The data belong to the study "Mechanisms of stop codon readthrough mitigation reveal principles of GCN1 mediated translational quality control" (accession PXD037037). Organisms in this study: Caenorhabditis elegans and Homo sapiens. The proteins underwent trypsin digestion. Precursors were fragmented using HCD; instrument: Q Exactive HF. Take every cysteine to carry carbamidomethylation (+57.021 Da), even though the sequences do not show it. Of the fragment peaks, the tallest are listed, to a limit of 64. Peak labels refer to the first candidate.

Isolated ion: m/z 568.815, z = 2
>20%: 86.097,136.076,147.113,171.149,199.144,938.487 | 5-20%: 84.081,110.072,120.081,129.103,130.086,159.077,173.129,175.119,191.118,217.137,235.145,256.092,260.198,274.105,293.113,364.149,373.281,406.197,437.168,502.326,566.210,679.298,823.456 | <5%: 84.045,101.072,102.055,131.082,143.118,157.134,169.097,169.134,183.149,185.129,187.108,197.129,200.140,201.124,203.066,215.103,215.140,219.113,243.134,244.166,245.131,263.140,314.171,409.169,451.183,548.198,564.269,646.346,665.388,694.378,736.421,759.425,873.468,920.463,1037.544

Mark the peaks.
imm E-H2O 84.045
imm K-NH3 84.081
imm L/I 86.097
imm E 102.055
y1-H2O 129.103
y1-NH3 130.086
internal SA-CO 131.082
imm Y 136.076
y1 147.113
internal SA 159.077
a2 171.149
internal VD-CO 187.108
b2 199.144
internal DS 203.066
internal VD 215.103
internal EI-CO 215.140
internal EI 243.134
internal DSA-H2O 256.092
y2 260.198
internal DSA 274.105
internal YE 293.113
b3 314.171
internal AYE 364.149
y3 373.281
internal YEI 406.197
internal DSAY 437.168
internal SAYE 451.183
y4 502.326
y5 665.388
y6 736.421
y7 823.456
y8-H2O 920.463
y8 938.487
y9 1037.544

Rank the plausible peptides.
VVDSAYEIIK
Estimated probability: 0.99

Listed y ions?
y1, y2, y3, y4, y5, y6, y7, y8 and y9.

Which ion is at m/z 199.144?
The ion b2 gives the peak at m/z 199.144; it corresponds to the first 2 residues (VV), charge 1+.

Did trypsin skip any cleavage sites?
Count: 0.

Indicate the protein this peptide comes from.
L-lactate dehydrogenase (ldh-1, Q27888, Caenorhabditis elegans), residues 235 to 244.